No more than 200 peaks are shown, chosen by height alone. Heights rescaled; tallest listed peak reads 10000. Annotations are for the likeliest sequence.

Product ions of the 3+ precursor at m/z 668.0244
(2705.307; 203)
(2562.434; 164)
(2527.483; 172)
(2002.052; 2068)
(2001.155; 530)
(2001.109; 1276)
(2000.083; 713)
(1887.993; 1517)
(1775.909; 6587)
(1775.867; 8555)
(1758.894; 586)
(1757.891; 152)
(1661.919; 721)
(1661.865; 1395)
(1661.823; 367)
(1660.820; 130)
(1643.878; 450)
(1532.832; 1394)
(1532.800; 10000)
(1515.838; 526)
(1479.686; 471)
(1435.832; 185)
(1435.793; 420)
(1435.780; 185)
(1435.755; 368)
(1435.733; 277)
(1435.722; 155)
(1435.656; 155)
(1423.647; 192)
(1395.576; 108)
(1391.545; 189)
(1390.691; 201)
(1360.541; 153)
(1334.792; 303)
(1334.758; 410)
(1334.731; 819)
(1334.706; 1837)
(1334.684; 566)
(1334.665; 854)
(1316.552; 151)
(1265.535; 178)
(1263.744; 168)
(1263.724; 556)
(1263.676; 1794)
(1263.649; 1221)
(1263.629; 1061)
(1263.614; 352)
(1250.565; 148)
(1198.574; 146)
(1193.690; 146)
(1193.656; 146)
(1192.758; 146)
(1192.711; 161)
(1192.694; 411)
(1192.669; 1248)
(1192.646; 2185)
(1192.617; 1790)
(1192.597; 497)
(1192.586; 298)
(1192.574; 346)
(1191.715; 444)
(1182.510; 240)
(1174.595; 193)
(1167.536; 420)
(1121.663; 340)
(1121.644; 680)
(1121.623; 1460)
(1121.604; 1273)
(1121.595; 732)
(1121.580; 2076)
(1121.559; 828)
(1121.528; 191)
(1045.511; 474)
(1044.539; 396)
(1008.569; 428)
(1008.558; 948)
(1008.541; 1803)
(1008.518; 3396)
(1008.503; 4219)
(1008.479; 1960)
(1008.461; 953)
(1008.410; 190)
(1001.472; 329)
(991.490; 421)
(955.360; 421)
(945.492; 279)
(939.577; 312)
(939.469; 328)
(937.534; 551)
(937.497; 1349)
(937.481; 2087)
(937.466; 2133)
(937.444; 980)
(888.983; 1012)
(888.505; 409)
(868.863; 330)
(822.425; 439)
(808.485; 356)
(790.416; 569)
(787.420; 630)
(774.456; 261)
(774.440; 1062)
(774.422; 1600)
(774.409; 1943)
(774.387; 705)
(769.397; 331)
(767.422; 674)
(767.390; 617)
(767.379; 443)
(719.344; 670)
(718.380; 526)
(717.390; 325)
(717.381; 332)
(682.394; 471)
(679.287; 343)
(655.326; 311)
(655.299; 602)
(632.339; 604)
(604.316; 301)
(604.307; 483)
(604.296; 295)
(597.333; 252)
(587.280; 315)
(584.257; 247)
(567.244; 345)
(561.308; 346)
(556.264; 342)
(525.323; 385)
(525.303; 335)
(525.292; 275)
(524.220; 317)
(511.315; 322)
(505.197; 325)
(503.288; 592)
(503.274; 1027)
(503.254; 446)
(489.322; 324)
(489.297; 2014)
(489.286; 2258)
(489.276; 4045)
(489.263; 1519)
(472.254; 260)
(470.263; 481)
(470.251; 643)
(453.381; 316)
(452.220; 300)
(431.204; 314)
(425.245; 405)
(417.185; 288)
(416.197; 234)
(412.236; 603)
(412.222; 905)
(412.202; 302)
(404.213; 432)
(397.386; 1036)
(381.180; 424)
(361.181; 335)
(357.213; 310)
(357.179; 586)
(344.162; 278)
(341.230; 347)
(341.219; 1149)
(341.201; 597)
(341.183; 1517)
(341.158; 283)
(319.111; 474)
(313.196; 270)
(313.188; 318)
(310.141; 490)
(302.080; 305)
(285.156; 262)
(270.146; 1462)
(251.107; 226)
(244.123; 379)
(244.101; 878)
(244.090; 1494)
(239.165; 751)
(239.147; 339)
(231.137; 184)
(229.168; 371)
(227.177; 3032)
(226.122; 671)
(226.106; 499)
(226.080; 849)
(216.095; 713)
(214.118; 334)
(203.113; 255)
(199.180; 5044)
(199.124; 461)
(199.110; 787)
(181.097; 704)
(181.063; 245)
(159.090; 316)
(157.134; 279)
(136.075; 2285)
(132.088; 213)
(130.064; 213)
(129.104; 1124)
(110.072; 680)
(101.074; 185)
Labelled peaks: 361.181 y3+ +REG | 181.097 y3++ | 489.276 y4+ +K | 604.307 y5+ +D | 717.390 y6+ +L | 774.409 y7+ +G | 937.481 y8+ +Y | 1008.518 y9+ +A | 1121.595 y10+ +I | 561.308 y10++ | 1192.646 y11+ +A | 1263.676 y12+ +A | 632.339 y12++ | 1334.706 y13+ +A | 1435.755 y14+ +T | 718.380 y14++ | 1532.800 y15+ +P | 1661.865 y16+ +E | 1775.909 y17+ +N | 227.177 b2+ +II | 341.219 b3+ +N | 470.263 b4+ +E | 344.162 y3-NH3+ | 472.254 y4-NH3+ | 587.280 y5-NH3+ | 991.490 y9-NH3+ | 1643.878 y16-H2O+ | 822.425 y16-H2O++ | 1757.891 y17-H2O+ | 1758.894 y17-NH3+ | 199.180 a2+ | 214.118 int AAA | 270.146 int PTA | 341.183 int PTAA | 357.179 int INE | 357.213 int LDK | 412.222 int PTAAA | 525.303 int PTAAAI | 136.075 immonium Y
Top candidate: IINEPTAAAIAYGLDKREG
Probability: 0.99
Not ruled out: none in contention
Mods: none | Formula: C88H144N24O29 | Error: -0.9 ppm | Intensity explained: 37% | Protein: Endoplasmic reticulum chaperone BiP (HSPA5, P11021) | Precursor neutral mass: 2001.051 Da | Order taken from the database: R17-G19

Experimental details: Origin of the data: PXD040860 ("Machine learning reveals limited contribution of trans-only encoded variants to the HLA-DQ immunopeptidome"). The sample comes from Homo sapiens. Sample details: run type: fraction series; strain: IHW09090; material: HLA-homozygous B lymphoblastoid cells; medium: RPMI with 15% fetal bovine serum and sodium pyruvate; extract: HLA-DQ-bound peptides (SPVL3 antibody affinity eluate); fraction: RP-HPLC fraction 23. Data were acquired on peptides that had not been treated with a protease. Measurements were performed with TripleTOF 5600 as the instrument.